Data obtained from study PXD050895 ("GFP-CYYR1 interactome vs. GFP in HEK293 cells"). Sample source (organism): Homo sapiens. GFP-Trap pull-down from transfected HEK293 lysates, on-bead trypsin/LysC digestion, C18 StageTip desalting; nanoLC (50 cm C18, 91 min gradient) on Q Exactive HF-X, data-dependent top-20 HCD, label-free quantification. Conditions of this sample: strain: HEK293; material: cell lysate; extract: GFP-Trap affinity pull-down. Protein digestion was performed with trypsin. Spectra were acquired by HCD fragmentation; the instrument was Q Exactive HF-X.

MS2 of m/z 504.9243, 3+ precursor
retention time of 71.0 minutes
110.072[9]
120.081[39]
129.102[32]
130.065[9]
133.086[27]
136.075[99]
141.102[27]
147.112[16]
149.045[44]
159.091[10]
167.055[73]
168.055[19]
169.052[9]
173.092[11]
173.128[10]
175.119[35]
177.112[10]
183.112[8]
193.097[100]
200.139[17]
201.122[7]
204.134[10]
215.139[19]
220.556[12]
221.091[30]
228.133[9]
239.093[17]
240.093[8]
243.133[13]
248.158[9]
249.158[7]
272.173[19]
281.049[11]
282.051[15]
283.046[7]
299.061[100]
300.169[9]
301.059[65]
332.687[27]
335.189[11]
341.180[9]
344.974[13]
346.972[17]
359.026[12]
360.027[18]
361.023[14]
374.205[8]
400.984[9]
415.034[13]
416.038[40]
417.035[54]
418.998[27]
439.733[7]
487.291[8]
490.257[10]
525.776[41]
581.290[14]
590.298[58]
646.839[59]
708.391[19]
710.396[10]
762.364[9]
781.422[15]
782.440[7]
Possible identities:
1. GYLEATVDWFRR (prob. 99%)
Modifications: none
Theoretical neutral mass: 1511.7521 Da
Bond coverage: 7 of 11
Protein: Inorganic pyrophosphatase (PPA1, Q15181)
Order taken from the database: G1-Y2, V7-D8, W9-R11
Peak annotations:
  120.081 immonium F
  136.075 immonium Y
  159.091 immonium W
  175.119 y(1)
  193.097 a(2)
  221.091 b(2)
  332.687 y(4)++
  439.733 y(6)++
  490.257 y(7)++
  525.776 y(8)++
  581.290 y(9)-H2O++
  590.298 y(9)++
  646.839 y(10)++
  762.364 y(5)-NH3